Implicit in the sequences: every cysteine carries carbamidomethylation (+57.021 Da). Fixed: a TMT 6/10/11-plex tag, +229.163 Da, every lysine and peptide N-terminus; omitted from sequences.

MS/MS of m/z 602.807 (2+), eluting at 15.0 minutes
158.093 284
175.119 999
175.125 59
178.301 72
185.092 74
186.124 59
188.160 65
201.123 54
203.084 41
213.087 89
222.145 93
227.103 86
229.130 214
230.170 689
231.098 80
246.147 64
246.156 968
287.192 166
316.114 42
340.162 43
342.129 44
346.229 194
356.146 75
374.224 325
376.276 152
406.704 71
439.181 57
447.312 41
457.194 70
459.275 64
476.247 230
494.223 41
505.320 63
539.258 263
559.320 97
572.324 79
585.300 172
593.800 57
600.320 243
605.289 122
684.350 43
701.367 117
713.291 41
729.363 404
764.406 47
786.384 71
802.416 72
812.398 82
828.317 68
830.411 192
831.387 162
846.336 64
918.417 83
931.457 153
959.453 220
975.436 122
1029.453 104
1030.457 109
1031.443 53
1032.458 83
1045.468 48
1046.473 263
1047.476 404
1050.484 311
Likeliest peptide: GSPEETEAR, high
Elemental formula: C46[13C]4H82N13[15N]O20; Matched intensity: 65%; Cleavages seen: 7 of 8; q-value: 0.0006; Residues whose order the peaks leave open: P3-E4
Labelled peaks:
175.119  y1+ +R
246.156  y2+ +A
476.247  y4+ +TE
605.289  y5+ +E
831.387  y7+ +PE
918.417  y8+ +S
287.192  b1+ +G
374.224  b2+ +S
600.320  b4+ +PE
729.363  b5+ +E
830.411  b6+ +T
959.453  b7+ +E
158.093  y1-NH3+
229.130  y2-NH3+
812.398  b6-H2O+
346.229  a2+
572.324  a4+
701.367  a5+
802.416  a6+
931.457  a7+
593.800  precursor-H2O++
185.092  int SP
213.087  int ET-H2O
227.103  int PE
231.098  int ET
356.146  int PEE
457.194  int PEET
230.170  whole tag

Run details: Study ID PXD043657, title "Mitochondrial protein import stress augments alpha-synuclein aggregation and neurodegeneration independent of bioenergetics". Material from Mus musculus was analysed. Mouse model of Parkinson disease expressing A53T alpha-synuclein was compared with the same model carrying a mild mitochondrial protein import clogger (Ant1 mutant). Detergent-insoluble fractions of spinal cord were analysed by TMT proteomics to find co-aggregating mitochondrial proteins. Recorded for this sample: material: spinal cord, Triton X-100 insoluble fraction; extract: 0.5% Triton X-100 insoluble fraction. Enzyme: trypsin. The instrument used was Orbitrap Fusion Lumos.